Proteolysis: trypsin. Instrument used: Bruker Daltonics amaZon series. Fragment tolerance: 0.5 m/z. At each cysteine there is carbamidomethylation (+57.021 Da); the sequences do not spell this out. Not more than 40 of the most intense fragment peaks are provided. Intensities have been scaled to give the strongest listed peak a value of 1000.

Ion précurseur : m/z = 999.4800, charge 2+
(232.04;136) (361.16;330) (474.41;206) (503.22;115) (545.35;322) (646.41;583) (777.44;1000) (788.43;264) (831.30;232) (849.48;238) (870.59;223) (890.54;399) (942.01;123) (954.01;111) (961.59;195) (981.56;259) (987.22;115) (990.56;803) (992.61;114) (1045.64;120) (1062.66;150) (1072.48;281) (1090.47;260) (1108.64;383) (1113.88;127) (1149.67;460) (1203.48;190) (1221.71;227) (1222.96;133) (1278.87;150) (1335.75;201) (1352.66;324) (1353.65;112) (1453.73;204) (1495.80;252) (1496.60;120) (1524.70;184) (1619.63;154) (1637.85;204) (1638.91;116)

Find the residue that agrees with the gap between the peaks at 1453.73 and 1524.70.
The gap is 70.97, which matches alanine (A), residue mass 71.04.

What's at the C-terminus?
Arginine (R)

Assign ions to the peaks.
361.16: y(3) | 474.41: y(4) | 503.22: b(6) | 545.35: y(5) | 646.41: y(6) | 777.44: y(7) | 831.30: b(9)-18 | 849.48: b(9) | 890.54: y(8) | 961.59: y(9) | 990.56: parent-18(2+) | 1045.64: y(10)-17 | 1062.66: y(10) | 1090.47: b(12)-18 | 1108.64: b(12) | 1149.67: y(11) | 1221.71: b(13) | 1278.87: y(12) | 1335.75: y(13) | 1352.66: b(14) | 1353.65: b(14)+i | 1453.73: b(15) | 1495.80: y(14) | 1524.70: b(16) | 1637.85: b(17) | 1638.91: b(17)+i

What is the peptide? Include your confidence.
GAGAFVCGESTALMTALEGR (confidence 99%)

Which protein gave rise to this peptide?
NADH-quinone oxidoreductase subunit F (DSCO28_20310, A0A5K8A0T3, Desulfosarcina ovata), residues 298 to 317.

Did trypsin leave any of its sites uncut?
There are none.